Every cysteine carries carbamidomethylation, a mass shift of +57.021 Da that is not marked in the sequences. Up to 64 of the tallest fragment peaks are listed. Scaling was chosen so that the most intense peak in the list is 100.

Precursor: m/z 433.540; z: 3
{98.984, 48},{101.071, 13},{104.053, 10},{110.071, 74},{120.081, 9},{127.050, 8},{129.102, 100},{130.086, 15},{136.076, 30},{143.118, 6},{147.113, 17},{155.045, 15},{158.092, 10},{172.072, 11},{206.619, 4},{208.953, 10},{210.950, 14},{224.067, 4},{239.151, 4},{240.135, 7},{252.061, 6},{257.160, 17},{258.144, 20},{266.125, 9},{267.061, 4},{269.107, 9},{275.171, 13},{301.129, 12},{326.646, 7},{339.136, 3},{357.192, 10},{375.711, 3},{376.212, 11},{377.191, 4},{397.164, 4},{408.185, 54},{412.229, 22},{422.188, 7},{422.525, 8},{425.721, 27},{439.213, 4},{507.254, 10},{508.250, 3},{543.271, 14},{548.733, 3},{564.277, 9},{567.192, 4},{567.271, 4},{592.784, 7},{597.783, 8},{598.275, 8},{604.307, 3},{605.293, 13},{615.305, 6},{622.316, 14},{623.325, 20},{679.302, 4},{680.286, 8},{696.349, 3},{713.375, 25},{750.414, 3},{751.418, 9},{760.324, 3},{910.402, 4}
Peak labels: 147.113 y1; 275.171 y2; 412.229 y3; 206.619 y3^2+; 543.271 y4; 713.375 y6; 357.192 y6^2+; 425.721 y7^2+; 507.254 y8^2+; 564.277 y9^2+; 592.784 y10^2+; 172.072 b2; 129.102 y1-H2O; 130.086 y1-NH3; 257.160 y2-H2O; 258.144 y2-NH3; 696.349 y6-NH3; 155.045 b2-NH3; 397.164 int. MHQ; 439.213 int. HGIM; 101.071 Imm-Q; 104.053 Imm-M; 110.071 Imm-H; 136.076 Imm-Y
Peptide: NGNYHGIMHQK, 99%
Chemical formula: C55H83N19O16S; Share of listed intensity explained: 56%; Bond coverage: 9 of 10; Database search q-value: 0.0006; Source protein: phospholipase D (F7218_01090, A0A7K1NYJ6); Observed mass: 1297.598 Da

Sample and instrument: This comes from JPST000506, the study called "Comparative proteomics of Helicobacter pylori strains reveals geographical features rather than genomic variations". Proteolysis was carried out with trypsin.